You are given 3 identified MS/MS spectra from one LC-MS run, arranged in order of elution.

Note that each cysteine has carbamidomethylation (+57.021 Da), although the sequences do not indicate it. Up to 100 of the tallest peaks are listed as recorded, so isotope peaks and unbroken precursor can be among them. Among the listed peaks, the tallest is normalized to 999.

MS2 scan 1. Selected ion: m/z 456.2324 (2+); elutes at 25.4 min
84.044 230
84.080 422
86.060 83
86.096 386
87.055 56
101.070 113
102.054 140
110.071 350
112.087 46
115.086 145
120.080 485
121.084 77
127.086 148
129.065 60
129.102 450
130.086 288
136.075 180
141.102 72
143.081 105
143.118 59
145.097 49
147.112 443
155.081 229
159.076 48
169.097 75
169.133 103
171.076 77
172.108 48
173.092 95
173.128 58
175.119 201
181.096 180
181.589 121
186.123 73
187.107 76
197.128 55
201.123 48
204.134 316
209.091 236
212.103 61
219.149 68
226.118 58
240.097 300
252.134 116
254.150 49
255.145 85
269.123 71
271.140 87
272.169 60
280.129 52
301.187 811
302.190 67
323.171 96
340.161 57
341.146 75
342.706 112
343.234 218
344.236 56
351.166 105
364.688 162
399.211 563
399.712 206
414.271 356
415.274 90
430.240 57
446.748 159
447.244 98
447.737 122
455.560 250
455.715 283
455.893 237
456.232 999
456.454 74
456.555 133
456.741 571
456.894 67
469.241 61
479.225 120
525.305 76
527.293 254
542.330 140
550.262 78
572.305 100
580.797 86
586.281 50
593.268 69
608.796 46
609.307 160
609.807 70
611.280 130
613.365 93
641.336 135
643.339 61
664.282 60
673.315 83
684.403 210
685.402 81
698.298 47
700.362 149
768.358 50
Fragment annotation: y1 at 147.112, y2 at 204.134, y3 at 301.187, y6 at 572.305, y7 at 643.339, y8 at 700.362, y9++ at 399.211, b3 at 212.103, b4 at 269.123, b5 at 340.161, b8 at 611.280, y1-H2O at 129.102, y1-NH3 at 130.086, y2-H2O at 186.123, y2-NH3 at 187.107, b8-H2O at 593.268, a2 at 87.055, p++ at 456.232, internal PGA at 226.118, internal GVP at 254.150, internal PGAD at 341.146, imm. K-NH3 at 84.080, y3 isotope at 302.190, y9++ isotope at 399.712
Ranking: {"GGPGADGVPGK": "99%"}
Mods: none | Calculated mass: 910.4508 Da | From protein: Collagen alpha-1(III) chain (COL3A1, P02461) | Protein positions: 747-757 | Taxon: Homo sapiens | Precursor neutral mass: 910.450 Da

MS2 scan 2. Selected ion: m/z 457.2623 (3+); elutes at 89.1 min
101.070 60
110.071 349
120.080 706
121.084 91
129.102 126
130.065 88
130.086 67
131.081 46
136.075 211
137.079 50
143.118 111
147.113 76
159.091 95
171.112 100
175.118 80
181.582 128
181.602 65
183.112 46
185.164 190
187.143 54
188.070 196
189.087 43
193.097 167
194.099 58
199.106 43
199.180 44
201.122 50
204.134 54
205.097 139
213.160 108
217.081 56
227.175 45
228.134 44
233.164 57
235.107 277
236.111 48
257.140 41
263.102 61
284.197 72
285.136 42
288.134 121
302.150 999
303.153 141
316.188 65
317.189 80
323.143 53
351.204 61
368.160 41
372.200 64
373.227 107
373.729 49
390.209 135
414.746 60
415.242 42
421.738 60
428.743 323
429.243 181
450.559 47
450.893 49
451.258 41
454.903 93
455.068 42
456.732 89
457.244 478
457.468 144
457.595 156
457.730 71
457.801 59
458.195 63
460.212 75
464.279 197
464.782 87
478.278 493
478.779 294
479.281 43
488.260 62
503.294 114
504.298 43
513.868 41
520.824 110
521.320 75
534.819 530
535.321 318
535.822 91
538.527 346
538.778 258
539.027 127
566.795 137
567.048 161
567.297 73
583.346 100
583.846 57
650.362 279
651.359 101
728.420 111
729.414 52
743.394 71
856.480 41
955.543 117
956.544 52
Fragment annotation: y1 at 205.097, y2 at 302.150, y6++ at 390.209, b2 at 171.112, b3 at 284.197, b7 at 728.420, b8 at 856.480, b8++ at 428.743, b9 at 955.543, b9++ at 478.278, b10++ at 534.819, b11++ at 583.346, a2 at 143.118, p-H2O+++ at 451.258, imm. Q at 101.070, imm. H at 110.071, imm. W at 159.091, y2 isotope at 303.153, b8++ isotope at 429.243, b9++ isotope at 478.779, b9++ 2nd isotope at 479.281, b10++ isotope at 535.321, b10++ 2nd isotope at 535.822, b11++ isotope at 583.846, b9 isotope at 956.544
Ranking: {"IGLIHGHQVIPW": "99%"}
Mods: none | Calculated mass: 1368.7666 Da | From protein: Vacuolar protein sorting-associated protein 29 (VPS29, Q9UBQ0) | Protein positions: 82-93 | Taxon: Homo sapiens | Precursor neutral mass: 1368.765 Da

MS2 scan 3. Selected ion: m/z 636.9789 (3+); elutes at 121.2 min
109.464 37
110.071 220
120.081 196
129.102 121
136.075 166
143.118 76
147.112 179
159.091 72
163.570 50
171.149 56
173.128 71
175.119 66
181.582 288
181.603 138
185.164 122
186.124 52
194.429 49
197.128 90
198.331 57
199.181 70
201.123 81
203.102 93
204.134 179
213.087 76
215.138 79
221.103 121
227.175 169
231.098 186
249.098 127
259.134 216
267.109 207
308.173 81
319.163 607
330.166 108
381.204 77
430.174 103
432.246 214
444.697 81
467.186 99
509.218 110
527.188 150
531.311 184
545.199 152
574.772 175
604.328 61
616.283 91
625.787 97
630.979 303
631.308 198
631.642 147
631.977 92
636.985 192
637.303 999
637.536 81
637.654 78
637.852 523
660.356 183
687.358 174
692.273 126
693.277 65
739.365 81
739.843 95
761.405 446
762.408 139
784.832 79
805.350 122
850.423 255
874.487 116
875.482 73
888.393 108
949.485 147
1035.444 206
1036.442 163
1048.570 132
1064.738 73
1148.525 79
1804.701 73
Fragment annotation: y1 at 147.112, y2 at 204.134, y3 at 319.163, y4 at 432.246, y5 at 531.311, y6 at 660.356, y7 at 761.405, y7++ at 381.204, y8 at 874.487, b2 at 267.109, b3 at 430.174, b4 at 545.199, b5 at 692.273, b6 at 805.350, b8 at 1035.444, b9 at 1148.525, b9++ at 574.772, y1-H2O at 129.102, y2-H2O at 186.124, b2-H2O at 249.098, b4-H2O at 527.188, b7-H2O at 888.393, b7-H2O++ at 444.697, b8-H2O++ at 509.218, b10-H2O++ at 616.283, p-H2O+++ at 630.979, internal LT-H2O at 197.128, internal TE-CO at 203.102, internal TE-H2O at 213.087, internal LT at 215.138, internal TE at 231.098, internal TEV at 330.166, imm. H at 110.071, imm. F at 120.081, imm. Y at 136.075, b5 isotope at 693.277, y7 isotope at 762.408, b8 isotope at 1036.442
Ranking: {"EHYDFLTELTEVLN(+0.98)GK": "99%"}
Mods: deamidation on N14 | Calculated mass: 1907.9153 Da | From protein: Metalloreductase STEAP4 (STEAP4, Q687X5) | Protein positions: 84-99 | Taxon: Homo sapiens | Precursor neutral mass: 1907.915 Da

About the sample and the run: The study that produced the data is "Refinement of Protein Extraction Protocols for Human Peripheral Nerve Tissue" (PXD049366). Taxon: Homo sapiens. Sample details: material: sural nerve tissue, fresh frozen; extract: RIPA buffer then 8 M urea, Bullet Blender; dose: 4700 µg tissue. Enzyme used for proteolysis: trypsin. Spectra from Orbitrap Eclipse, fragmentation method HCD.